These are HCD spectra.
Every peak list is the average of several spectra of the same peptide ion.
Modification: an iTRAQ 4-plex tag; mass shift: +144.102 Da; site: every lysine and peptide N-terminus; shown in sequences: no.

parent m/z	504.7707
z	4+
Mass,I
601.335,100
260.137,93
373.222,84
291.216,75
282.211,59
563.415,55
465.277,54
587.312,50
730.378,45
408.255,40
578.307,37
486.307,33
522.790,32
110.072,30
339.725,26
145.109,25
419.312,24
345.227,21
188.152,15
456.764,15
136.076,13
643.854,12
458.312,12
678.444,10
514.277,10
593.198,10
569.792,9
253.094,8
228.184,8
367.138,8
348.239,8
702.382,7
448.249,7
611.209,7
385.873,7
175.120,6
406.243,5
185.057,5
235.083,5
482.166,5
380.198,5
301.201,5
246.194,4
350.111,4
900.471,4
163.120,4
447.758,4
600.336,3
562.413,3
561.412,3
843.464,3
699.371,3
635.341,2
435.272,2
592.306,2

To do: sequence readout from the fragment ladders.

Precursor at m/z 504.7707 and 4+, hence neutral mass 2015.054 Da.

The y ions, taken from the C-terminus, build up from water plus a proton (19.018):
y1 291.216: +272.198 = K(+144.10)
y2 563.415: +272.199 = K(+144.10)
y3 678.444: +115.029 = D
Final y -> MH+: 1337.62 = an open gap

b ions: N-terminus first, starting mass one proton (1.007):
b1 260.137: +259.130 = D with the terminal +144.10
b2 373.222: +113.085 = L/I
b3 486.307: +113.085 = L/I
b4 601.335: +115.028 = D
b5 730.378: +129.043 = E
b6 843.464: +113.086 = L/I

Given the precursor mass, the b ion at 843.464 and the y ion at 678.444 break bonds that are 495.16 apart: an open gap

Sequence with mass gaps: DLLDEL<495.16>DKK. Leu and Ile weigh the same, so both are written L.

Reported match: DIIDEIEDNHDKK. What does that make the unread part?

EDNH accounts for the 495.16 gap (calc. 495.171).
Calculated mass 2015.054 Da; observed 2015.054 Da.

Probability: 99%
Peak annotations:
110.072 → imm H
145.109 → intact tag
253.094 → int HD
260.137 → b1
282.211 → y2^2+
291.216 → y1
339.725 → y3^2+
345.227 → a2
367.138 → int DNH
373.222 → b2
408.255 → y4^2+
456.764 → y5-NH3^2+
458.312 → a3
465.277 → y5^2+
482.166 → int DNHD
486.307 → b3
514.277 → y6-NH3^2+
522.790 → y6^2+
563.415 → y2
578.307 → y7-H2O^2+
587.312 → y7^2+
601.335 → b4
635.341 → y8-NH3^2+
643.854 → y8^2+
678.444 → y3
699.371 → y9-H2O^2+
702.382 → a5
730.378 → b5
843.464 → b6